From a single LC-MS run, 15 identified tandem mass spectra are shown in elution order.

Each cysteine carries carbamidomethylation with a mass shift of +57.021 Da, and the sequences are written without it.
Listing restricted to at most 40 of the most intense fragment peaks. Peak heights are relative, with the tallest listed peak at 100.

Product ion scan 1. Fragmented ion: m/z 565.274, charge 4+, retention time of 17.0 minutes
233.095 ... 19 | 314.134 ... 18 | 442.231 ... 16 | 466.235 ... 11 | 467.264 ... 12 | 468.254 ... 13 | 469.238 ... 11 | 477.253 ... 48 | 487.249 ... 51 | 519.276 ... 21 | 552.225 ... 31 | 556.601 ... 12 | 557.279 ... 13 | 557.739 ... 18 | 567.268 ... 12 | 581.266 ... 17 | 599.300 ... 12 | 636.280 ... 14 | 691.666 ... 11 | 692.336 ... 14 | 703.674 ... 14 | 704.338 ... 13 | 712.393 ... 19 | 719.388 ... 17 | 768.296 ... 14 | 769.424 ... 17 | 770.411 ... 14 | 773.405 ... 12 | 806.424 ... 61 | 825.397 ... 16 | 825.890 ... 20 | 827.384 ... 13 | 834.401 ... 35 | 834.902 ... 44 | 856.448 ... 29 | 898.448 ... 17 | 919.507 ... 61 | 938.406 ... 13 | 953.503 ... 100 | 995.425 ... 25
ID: METTKPESWNTPSGPKPENK
Estimated probability: 0.90
Elemental formula: C97H152N26O34S
Explained intensity: 54%
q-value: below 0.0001
Fragment annotation: 953.503 [y9], 487.249 [y4], 477.253 [y9 2+], 834.902 [y15 2+ M+1], 834.401 [y15 2+], 856.448 [y8], 825.890 [y15-NH3 2+], 233.095 [a2], 712.393 [y6], 314.134 [int PES], 769.424 [y7], 898.448 [y16 2+], 442.231 [int KPES], 825.397 [y15-H2O 2+], 468.254 [y9-H2O 2+], 556.601 [y15 3+], 599.300 [y16 3+], 469.238 [y4-H2O]

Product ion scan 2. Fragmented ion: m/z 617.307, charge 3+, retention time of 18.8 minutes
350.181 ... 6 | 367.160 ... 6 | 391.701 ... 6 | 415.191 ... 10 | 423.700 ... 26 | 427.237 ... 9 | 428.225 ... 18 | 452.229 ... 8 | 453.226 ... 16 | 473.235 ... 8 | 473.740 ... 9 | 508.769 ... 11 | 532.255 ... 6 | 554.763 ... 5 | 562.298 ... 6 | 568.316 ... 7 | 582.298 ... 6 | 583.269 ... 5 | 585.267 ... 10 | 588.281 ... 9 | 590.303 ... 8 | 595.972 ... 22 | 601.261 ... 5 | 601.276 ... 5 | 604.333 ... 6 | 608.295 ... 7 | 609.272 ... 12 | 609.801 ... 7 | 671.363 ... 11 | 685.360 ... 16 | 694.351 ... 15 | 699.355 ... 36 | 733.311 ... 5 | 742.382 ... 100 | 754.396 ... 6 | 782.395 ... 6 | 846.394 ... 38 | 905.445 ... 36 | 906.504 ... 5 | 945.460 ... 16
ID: LNRPSMM[Oxidation]VYGGSIHSGK
Estimated probability: 0.85
Also possible: LNRPSM[Oxidation]MVYGGSIHSGK, 0.05
Localization is not certain.
Elemental formula: C78H128N24O24S2
Explained intensity: 71%
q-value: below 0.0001
Fragment annotation for the leading candidate: 742.382 [y8], 846.394 [b7], 905.445 [y9], 699.355 [b6], 423.700 [b7 2+], 595.972 [parent-CH4SO 3+], 428.225 [y4], 945.460 [b8], 685.360 [y7], 453.226 [y9 2+], 671.363 [a6], 415.191 [b7-NH3 2+], 473.740 [b8 2+ M+1], 473.235 [b8 2+], 568.316 [b5], 350.181 [b6 2+], 782.395 [b7-CH4SO], 583.269 [b10 2+], 554.763 [b9 2+]

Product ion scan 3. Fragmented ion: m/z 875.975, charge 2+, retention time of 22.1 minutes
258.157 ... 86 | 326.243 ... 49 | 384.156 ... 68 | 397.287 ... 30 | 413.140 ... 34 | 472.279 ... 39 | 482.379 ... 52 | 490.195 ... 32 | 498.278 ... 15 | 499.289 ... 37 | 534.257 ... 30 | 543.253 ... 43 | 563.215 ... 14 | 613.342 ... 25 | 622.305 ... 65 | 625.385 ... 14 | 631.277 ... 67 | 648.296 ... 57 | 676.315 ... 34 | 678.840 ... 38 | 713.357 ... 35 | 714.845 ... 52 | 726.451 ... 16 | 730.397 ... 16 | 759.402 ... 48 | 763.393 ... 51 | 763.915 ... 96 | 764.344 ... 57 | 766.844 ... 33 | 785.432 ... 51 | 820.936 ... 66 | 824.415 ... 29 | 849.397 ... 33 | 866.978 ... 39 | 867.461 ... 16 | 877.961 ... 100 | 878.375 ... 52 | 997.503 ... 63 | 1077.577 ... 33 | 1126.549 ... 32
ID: LLVALDEKQQDVSHR
Estimated probability: 0.90
Elemental formula: C75H127N23O25
Explained intensity: 17%
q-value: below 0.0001
Fragment annotation: 997.503 [y8], 326.243 [b3], 866.978 [parent-H2O 2+], 713.357 [y12 2+], 1126.549 [y9], 397.287 [b4], 867.461 [parent-NH3 2+], 498.278 [y4], 625.385 [b6]

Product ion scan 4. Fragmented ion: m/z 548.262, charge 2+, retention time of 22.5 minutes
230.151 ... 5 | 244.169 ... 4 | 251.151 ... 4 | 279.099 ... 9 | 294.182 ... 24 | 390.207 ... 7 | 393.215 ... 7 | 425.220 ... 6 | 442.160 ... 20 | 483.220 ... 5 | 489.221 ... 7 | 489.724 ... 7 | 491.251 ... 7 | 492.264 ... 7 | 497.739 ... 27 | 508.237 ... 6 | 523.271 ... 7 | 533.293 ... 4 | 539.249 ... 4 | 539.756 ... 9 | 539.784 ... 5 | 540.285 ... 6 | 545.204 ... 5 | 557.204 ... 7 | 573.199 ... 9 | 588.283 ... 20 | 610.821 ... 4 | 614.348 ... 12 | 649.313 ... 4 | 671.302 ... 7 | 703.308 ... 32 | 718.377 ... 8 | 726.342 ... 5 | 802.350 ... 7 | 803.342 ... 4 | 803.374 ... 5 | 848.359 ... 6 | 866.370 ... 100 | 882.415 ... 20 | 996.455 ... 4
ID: TKYDYMFK
Estimated probability: 0.99
Elemental formula: C52H74N10O14S
Explained intensity: 71%
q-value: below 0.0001
Fragment annotation: 866.370 [y6], 703.308 [y5], 497.739 [y7 2+], 294.182 [y2], 588.283 [y4], 442.160 [int YDY], 279.099 [int YD], 539.756 [parent-NH3 2+], 573.199 [int YDYM], 489.724 [y7-NH3 2+ M+1], 802.350 [b6], 393.215 [b3], 489.221 [y7-NH3 2+], 557.204 [int DYMF], 671.302 [b5], 425.220 [y3], 508.237 [b4], 848.359 [y6-H2O], 230.151 [b2], 539.249 [parent-H2O 2+]

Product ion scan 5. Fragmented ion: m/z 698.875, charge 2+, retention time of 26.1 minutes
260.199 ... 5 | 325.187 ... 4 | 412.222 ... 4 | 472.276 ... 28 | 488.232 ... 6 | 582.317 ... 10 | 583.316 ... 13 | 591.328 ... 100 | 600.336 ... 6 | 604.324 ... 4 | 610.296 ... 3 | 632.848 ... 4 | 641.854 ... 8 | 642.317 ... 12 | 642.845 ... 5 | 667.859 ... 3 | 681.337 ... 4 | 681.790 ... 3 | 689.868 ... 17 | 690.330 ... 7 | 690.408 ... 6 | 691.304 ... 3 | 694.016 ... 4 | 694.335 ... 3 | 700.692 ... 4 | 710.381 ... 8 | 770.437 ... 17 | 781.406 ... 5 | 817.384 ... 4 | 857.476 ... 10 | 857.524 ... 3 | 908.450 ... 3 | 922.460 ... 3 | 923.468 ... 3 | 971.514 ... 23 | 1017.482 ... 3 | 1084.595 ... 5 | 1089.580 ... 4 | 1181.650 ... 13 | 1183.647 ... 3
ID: NTPLNSGIQPDLK
Estimated probability: 0.99
Elemental formula: C60H101N17O21
Explained intensity: 71%
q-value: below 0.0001
Fragment annotation: 591.328 [y11 2+], 472.276 [y4], 971.514 [y9], 770.437 [y7], 689.868 [parent-H2O 2+], 1181.650 [y11], 583.316 [y5-NH3], 857.476 [y8], 582.317 [y5-H2O], 641.854 [y12 2+], 600.336 [y5], 260.199 [y2], 1084.595 [y10], 325.187 [int PLN], 632.848 [y12-H2O 2+], 908.450 [b9-NH3]

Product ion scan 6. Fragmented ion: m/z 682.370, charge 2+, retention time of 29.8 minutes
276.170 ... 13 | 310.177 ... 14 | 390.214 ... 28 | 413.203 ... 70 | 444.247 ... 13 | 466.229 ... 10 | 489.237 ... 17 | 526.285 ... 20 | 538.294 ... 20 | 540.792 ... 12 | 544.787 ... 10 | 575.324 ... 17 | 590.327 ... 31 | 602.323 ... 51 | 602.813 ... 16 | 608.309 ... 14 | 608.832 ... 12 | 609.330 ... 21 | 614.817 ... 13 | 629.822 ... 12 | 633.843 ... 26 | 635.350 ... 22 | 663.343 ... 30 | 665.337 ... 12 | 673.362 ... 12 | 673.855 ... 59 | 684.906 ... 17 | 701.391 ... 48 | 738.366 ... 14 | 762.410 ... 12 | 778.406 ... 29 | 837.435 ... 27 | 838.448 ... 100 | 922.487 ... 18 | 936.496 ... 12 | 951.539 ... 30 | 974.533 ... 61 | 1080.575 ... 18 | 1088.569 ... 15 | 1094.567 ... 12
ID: FKNPVGLAAGFDK
Estimated probability: 0.99
Elemental formula: C64H98N16O17
Explained intensity: 27%
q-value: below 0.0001
Fragment annotation: 974.533 [y10], 673.855 [parent-NH3 2+], 778.406 [y8], 390.214 [b3], 1088.569 [y11], 608.309 [y6], 276.170 [b2], 673.362 [parent-H2O 2+], 608.832 [y12 2+], 466.229 [y4], 544.787 [y11 2+]

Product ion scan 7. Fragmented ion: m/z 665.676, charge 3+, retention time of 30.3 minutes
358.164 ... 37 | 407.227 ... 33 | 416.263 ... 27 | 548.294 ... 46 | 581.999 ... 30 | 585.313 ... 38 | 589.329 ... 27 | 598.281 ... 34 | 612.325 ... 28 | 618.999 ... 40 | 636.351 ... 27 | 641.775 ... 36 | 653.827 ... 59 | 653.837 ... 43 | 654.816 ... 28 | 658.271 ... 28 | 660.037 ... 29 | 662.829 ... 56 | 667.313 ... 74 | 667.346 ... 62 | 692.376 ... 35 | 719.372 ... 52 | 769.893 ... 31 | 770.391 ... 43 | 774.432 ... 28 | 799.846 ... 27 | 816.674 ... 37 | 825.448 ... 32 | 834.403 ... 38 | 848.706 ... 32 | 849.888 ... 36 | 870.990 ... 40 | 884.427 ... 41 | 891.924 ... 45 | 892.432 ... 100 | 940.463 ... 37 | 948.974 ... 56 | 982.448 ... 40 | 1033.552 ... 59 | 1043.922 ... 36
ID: VLDETLQTLNSDYEAKR
Estimated probability: 0.90
Elemental formula: C85H139N23O32
Explained intensity: 22%
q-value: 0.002
Fragment annotation: 653.827 [y11-H2O 2+], 662.829 [y11 2+], 719.372 [y12 2+], 891.924 [y15 2+], 770.391 [y13 2+ M+1], 982.448 [y8], 834.403 [y14 2+], 769.893 [y13 2+]

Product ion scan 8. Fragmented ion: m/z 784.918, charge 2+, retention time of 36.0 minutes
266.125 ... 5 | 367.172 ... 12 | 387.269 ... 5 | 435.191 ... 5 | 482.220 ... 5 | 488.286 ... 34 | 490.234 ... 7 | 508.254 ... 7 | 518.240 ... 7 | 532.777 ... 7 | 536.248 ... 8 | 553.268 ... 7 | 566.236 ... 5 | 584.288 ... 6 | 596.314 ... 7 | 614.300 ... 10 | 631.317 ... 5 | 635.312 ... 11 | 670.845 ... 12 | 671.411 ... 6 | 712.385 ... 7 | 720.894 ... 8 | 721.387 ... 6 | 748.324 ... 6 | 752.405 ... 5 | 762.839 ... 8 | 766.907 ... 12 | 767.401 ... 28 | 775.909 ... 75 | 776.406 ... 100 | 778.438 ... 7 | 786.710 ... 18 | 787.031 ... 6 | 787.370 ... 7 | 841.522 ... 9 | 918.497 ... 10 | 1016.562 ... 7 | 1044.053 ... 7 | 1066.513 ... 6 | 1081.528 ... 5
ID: QHTSVVNAIMPLMK
Estimated probability: 0.90
Elemental formula: C68H117N19O19S2
Explained intensity: 55%
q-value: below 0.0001
Fragment annotation: 776.406 [parent-NH3 2+], 775.909 [parent-H2O 2+], 488.286 [y4], 367.172 [b3], 635.312 [b6-NH3], 536.248 [b5-NH3], 720.894 [y13 2+], 712.385 [y13-NH3 2+], 553.268 [b5], 1016.562 [y9], 266.125 [b2], 1081.528 [b10]

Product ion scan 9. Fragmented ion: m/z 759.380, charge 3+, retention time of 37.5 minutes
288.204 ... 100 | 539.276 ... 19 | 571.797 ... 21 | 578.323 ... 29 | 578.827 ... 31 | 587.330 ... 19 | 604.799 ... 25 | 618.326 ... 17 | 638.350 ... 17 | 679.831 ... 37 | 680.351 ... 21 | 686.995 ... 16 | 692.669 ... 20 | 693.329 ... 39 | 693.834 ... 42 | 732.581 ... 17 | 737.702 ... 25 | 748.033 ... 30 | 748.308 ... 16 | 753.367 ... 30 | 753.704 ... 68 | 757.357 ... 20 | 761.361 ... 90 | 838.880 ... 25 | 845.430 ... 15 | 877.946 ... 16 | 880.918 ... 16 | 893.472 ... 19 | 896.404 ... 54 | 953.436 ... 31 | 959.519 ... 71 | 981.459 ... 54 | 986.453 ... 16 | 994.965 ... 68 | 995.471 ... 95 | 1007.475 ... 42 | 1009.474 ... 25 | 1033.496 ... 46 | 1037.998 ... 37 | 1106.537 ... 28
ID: RGYNIISGGTDNHMMLIDLR
Estimated probability: 0.90
Elemental formula: C96H158N30O30S2
Explained intensity: 38%
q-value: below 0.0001
Fragment annotation: 288.204 [y2], 995.471 [b18 2+ M+1], 753.704 [parent-NH3 3+], 994.965 [b18 2+], 693.834 [b13 2+ M+1], 693.329 [b13 2+], 679.831 [y11 2+], 753.367 [parent-H2O 3+], 571.797 [y9 2+], 986.453 [b18-NH3 2+], 880.918 [b16 2+]

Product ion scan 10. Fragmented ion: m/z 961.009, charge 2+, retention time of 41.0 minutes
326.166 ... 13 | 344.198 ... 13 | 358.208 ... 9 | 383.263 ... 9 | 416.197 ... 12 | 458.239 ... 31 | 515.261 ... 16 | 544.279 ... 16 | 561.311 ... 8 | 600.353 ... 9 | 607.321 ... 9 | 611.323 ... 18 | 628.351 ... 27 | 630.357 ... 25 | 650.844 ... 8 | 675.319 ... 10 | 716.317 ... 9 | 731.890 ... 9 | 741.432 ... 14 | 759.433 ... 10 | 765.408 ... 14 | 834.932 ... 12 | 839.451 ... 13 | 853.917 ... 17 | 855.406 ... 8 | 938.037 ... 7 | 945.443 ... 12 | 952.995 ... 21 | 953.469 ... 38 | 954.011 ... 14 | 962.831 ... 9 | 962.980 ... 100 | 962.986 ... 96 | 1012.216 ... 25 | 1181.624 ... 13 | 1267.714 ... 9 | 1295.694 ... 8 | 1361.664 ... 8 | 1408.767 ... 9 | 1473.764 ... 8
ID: MINVGIIGGSGYTAGELIR
Estimated probability: 0.90
Elemental formula: C84H141N23O26S
Explained intensity: 18%
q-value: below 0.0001
Fragment annotation: 458.239 [b4], 628.351 [b6], 611.323 [b6-NH3], 515.261 [b5], 741.432 [b7], 759.433 [y7], 600.353 [a6]

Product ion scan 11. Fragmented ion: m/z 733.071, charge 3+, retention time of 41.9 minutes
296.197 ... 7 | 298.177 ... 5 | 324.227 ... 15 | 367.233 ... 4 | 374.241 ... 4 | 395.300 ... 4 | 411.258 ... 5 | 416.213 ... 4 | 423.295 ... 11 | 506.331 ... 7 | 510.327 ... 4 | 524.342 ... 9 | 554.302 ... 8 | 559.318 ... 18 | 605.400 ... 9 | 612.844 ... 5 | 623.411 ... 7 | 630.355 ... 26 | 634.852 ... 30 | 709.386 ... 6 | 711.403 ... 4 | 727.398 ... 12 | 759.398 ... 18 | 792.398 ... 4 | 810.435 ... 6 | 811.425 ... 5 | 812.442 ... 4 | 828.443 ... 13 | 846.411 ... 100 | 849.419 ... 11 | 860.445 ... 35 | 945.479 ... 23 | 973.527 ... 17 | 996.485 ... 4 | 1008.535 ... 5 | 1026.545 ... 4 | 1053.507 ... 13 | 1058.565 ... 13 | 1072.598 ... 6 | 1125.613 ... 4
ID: EIGITNVTPTVVLTEAGQNLK
Estimated probability: 0.99
Elemental formula: C96H165N25O33
Explained intensity: 39%
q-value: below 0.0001
Fragment annotation: 860.445 [y8], 630.355 [y6], 759.398 [y7], 559.318 [y5], 973.527 [y9], 828.443 [b8], 727.398 [b7], 1072.598 [y10], 810.435 [b8-H2O], 709.386 [b7-H2O], 1008.535 [b10-H2O], 298.177 [int VTP], 811.425 [b8-NH3], 1125.613 [b11], 416.213 [int TNVT], 1026.545 [b10], 374.241 [y3], 510.327 [int PTVVL]
Likely also present: ISLVGFGSWSVSAR, charge 2, m/z 733.39; its peaks: 792.398 [y7], 849.419 [y8], 996.485 [y9], 1053.507 [y10]

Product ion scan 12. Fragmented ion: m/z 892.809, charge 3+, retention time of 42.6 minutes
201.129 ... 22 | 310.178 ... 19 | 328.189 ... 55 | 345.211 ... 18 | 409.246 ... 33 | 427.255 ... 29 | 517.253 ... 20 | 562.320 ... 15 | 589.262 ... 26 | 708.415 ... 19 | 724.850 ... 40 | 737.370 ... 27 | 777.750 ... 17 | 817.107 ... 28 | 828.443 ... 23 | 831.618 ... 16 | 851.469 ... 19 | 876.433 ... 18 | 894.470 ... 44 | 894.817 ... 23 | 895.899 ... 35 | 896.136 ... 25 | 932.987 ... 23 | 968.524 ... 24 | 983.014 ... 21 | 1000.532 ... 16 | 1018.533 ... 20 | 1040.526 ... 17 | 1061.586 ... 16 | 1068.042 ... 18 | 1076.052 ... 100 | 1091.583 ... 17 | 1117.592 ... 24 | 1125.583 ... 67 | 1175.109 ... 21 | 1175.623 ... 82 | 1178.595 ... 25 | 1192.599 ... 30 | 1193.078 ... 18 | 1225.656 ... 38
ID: EVVVVDTAYFRPTEVDLLIGDPTK
Estimated probability: 0.90
Elemental formula: C122H194N28O39
Explained intensity: 33%
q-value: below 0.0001
Fragment annotation: 1076.052 [y19 2+], 1125.583 [y20 2+], 328.189 [b3], 409.246 [b4-H2O], 427.255 [b4], 1175.109 [y21 2+], 1018.533 [y18 2+], 517.253 [y5], 310.178 [b3-H2O], 345.211 [y3]

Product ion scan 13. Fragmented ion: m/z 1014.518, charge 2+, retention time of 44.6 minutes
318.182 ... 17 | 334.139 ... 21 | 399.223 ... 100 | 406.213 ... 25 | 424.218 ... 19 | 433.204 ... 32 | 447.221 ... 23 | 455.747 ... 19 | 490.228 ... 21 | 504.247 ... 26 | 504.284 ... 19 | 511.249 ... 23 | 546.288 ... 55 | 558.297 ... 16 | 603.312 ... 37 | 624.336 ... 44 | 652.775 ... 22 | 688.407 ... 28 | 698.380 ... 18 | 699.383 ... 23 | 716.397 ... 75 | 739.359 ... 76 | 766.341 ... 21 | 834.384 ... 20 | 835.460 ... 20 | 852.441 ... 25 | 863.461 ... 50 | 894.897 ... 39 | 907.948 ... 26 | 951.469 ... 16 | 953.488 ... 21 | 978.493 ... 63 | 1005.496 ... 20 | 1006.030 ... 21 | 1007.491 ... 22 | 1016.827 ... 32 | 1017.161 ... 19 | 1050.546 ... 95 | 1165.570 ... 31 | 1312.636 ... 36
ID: LVADFGLFDPTLDLSNYK
Estimated probability: 0.99
Elemental formula: C95H142N20O29
Explained intensity: 64%
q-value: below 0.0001
Fragment annotation: 399.223 [b4], 1050.546 [y9], 739.359 [y6], 716.397 [b7], 978.493 [b9], 546.288 [b5], 863.461 [b8], 624.336 [y5], 603.312 [b6], 1312.636 [y11], 433.204 [int VADF], 1165.570 [y10], 852.441 [y7], 511.249 [y4], 953.488 [y8], 334.139 [int ADF], 424.218 [y3], 698.380 [b7-H2O], 318.182 [int FGL]

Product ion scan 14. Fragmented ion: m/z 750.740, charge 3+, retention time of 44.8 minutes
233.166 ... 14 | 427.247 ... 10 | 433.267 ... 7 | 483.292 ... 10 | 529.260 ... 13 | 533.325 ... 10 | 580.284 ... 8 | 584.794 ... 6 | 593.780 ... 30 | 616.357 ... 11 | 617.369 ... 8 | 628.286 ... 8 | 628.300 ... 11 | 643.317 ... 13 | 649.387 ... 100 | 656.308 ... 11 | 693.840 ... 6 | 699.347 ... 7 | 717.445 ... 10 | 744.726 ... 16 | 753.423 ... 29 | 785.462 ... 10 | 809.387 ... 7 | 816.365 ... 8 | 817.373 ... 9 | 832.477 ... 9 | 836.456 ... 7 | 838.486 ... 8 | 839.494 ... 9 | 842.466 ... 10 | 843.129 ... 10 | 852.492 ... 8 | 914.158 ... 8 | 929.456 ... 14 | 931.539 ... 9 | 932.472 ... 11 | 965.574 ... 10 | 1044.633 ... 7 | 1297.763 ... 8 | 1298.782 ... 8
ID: DSDEKQLLQEVLVHLDQLK
Estimated probability: 0.90
Elemental formula: C98H164N26O34
Explained intensity: 33%
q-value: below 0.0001
Fragment annotation: 593.780 [b10 2+], 753.423 [y6], 744.726 [parent-H2O 3+], 929.456 [b8], 643.317 [b11 2+], 529.260 [b9 2+], 965.574 [y8], 483.292 [y8 2+], 817.373 [b7 M+1], 816.365 [b7], 852.492 [y7], 838.486 [y14 2+]
Likely also present: FLSQPFHVAEQFTGIPGVLVDIKDTIK, charge 4, m/z 750.66; its peaks: 717.445 [y6], 832.477 [y7], 931.539 [y8], 1044.633 [y9], 1297.763 [y12]

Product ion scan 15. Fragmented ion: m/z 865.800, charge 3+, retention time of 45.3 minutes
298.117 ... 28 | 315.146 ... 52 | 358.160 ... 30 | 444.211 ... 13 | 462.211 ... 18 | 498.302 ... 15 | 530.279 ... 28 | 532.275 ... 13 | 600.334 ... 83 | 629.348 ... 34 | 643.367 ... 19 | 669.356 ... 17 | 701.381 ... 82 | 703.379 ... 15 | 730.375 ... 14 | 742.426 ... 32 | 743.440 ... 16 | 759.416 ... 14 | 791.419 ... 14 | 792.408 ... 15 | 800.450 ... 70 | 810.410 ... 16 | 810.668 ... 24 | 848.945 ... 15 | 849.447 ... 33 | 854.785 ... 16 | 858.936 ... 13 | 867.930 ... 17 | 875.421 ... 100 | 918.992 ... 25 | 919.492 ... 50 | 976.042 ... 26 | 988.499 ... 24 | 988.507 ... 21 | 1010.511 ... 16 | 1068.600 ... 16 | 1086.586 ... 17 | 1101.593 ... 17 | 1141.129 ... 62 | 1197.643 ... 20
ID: WQFALIPHVFLSAADVVTPLNEK
Estimated probability: 0.90
Elemental formula: C124H187N29O32
Explained intensity: 43%
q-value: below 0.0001
Fragment annotation: 600.334 [y5], 701.381 [y6], 800.450 [y7], 1141.129 [y21 2+], 315.146 [b2], 919.492 [y17 2+ M+1], 298.117 [b2-NH3], 918.992 [y17 2+], 462.211 [b3], 848.945 [b15 2+], 759.416 [b6]
Likely also present: MLVWVILPPNFDASK, charge 2, m/z 865.47; its peaks: 530.279 [b4], 629.348 [b5], 742.426 [b6], 875.421 [y8], 988.507 [y9], 1101.593 [y10]

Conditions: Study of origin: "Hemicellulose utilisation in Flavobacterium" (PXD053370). The sample was obtained from Flavobacterium sp. F52. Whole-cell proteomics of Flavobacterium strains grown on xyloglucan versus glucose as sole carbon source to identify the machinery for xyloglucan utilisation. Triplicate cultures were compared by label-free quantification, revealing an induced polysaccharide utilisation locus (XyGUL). Experimental condition: strain: DSM2064 (UW101); material: whole cells; medium: minimal A medium with xyloglucan. The protein sample was treated with trypsin for digestion. Tandem mass spectra were obtained on Orbitrap Fusion.